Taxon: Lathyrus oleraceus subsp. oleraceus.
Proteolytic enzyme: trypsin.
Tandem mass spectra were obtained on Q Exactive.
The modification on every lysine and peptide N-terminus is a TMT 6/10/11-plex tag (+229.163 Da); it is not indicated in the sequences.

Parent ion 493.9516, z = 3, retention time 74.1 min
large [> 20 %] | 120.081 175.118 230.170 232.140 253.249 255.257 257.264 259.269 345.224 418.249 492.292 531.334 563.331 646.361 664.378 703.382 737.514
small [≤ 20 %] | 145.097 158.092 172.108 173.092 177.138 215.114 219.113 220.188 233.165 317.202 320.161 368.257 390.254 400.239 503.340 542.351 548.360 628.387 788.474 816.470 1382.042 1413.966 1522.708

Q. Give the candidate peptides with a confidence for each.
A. STLDGLTAFLGR
Posterior probability: 0.99

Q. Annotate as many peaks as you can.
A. 646.361 b4, 703.382 b5, 120.081 imm. F, 418.249 b2, 492.292 y4, 230.170 cleaved tag, 664.378 y6, 531.334 b3, 563.331 y5, 345.224 y3, 175.118 y1, 232.140 y2, 317.202 b1, 145.097 internal-TA-28, 215.114 y2-17, 390.254 a2, 158.092 y1-17, 320.161 internal-TAF, 816.470 b6, 219.113 internal-AF, 503.340 a3, 173.092 internal-TA, 400.239 b2-18, 788.474 a6